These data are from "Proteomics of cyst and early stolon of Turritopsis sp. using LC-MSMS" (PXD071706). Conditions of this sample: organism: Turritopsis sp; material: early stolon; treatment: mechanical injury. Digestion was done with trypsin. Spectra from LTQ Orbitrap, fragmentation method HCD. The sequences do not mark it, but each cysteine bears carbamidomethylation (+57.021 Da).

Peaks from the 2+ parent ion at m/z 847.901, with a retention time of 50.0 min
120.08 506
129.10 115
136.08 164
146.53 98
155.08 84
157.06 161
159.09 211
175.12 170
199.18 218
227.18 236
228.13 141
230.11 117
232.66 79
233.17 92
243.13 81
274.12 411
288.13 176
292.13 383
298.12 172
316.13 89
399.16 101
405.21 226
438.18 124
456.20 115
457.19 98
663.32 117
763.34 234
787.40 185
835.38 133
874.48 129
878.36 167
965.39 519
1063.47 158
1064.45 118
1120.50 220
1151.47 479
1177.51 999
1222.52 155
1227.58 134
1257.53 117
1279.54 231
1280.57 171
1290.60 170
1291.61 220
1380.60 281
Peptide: GSFIIGGPMGDCGLTGR
Probability correct: 0.99
Elemental formula: C71H115N21O23S2 | Calculated mass: 1693.7916 Da | Neutral mass: 1693.787 Da | Cleavage: one end was not made by the enzyme | Order taken from the database: G1-F3, P8-M9, G10-G16
Labelled peaks: 1177.51 (y12) | 120.08 (Imm-F) | 274.12 (b3-18) | 292.13 (b3) | 405.21 (b4) | 1120.50 (y11) | 1291.61 (y13 isotope) | 1290.60 (y13) | 175.12 (y1) | 1063.47 (y10) | 228.13 (internal IGG) | 835.38 (y8)